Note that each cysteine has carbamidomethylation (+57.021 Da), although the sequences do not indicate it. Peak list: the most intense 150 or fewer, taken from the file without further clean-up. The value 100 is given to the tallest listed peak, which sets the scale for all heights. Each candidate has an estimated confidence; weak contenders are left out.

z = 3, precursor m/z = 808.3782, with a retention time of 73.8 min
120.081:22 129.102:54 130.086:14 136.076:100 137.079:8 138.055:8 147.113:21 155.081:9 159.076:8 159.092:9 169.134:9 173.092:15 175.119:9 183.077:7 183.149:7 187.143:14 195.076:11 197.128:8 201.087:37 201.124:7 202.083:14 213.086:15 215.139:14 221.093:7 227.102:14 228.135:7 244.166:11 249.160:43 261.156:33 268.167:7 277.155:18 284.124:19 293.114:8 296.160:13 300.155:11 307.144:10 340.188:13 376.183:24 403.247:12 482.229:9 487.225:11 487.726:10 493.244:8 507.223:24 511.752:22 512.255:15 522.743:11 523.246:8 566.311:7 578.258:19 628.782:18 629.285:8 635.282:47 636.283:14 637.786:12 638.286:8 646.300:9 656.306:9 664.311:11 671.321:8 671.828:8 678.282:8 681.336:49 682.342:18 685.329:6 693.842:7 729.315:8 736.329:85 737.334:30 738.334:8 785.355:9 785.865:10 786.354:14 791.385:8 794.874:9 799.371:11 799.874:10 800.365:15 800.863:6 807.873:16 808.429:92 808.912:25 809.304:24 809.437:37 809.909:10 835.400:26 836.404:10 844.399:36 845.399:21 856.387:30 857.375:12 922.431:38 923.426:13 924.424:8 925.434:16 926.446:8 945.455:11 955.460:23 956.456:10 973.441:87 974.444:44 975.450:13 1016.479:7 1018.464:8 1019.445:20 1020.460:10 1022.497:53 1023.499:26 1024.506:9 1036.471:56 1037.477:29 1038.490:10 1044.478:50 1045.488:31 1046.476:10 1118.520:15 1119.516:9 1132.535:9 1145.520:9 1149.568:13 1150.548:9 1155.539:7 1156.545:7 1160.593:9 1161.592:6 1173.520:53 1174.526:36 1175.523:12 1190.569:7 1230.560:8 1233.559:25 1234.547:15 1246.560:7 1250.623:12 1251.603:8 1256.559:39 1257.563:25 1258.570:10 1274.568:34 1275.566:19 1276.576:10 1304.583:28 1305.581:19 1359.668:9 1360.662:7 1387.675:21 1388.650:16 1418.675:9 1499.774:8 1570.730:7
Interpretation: RFVYDYEAETLNSVTGAMDNK 0.99
Molecular formula: C105H159N27O37S | Calculated monoisotopic mass: 2422.1111 Da | Error: +0.7 ppm | Matched intensity: 59% | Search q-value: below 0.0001 | From protein: Vitellogenin domain-containing protein (pum2, A0A8C4GTF6) | Measured neutral mass: 2422.113 Da | Stretches of unproven order: R1-V3
Explained peaks: 120.081: imm. F | 129.102: y1-H2O | 130.086: y1-NH3 | 136.076: imm. Y | 137.079: imm. Y isotope | 147.113: y1 | 159.076: int TG | 173.092: int EA-CO | 183.077: int EA-H2O | 187.143: int TL-CO | 197.128: int TL-H2O | 201.087: int EA | 201.124: int VT | 202.083: int NS | 215.139: int TL | 228.135: int LN | 261.156: y2 | 293.114: int YE | 376.183: y3 | 403.247: b3 | 487.225: b7++ | 487.726: b7++ isotope | 507.223: y4 | 522.743: b8++ | 523.246: b8++ isotope | 566.311: b4 | 578.258: y5 | 628.782: b10-H2O++ | 629.285: b10-H2O++ isotope | 635.282: y6 | 636.283: y6 isotope | 637.786: b10++ | 638.286: b10++ isotope | 664.311: b5-NH3 | 681.336: b5 | 682.342: b5 isotope | 685.329: b11-H2O++ | 736.329: y7 | 737.334: y7 isotope | 738.334: y7 2nd isotope | 785.865: b13-H2O++ | 786.354: b13-NH3++ | 794.874: b13++ | 835.400: y8 | 836.404: y8 isotope | 844.399: b6 | 845.399: b6 isotope | 922.431: y9 | 923.426: y9 isotope | 924.424: y9 2nd isotope | 973.441: b7 | 974.444: b7 isotope | 975.450: b7 2nd isotope | 1016.479: a8 | 1018.464: y10-H2O | 1019.445: y10-NH3 | 1036.471: y10 | 1037.477: y10 isotope | 1044.478: b8 | 1045.488: b8 isotope | 1132.535: y11-NH3 | 1145.520: a9 | 1173.520: b9 | 1174.526: b9 isotope | 1175.523: b9 2nd isotope | 1256.559: b10-H2O | 1257.563: b10-H2O isotope | 1258.570: b10-H2O 2nd isotope | 1274.568: b10 | 1275.566: b10 isotope | 1276.576: b10 2nd isotope | 1570.730: b13-H2O

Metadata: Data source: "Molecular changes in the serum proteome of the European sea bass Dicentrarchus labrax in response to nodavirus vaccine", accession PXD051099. Biological source: Dicentrarchus labrax. Recorded for this sample: material: blood serum. Protease for the digest: trypsin. Instrument: Orbitrap Exploris 480.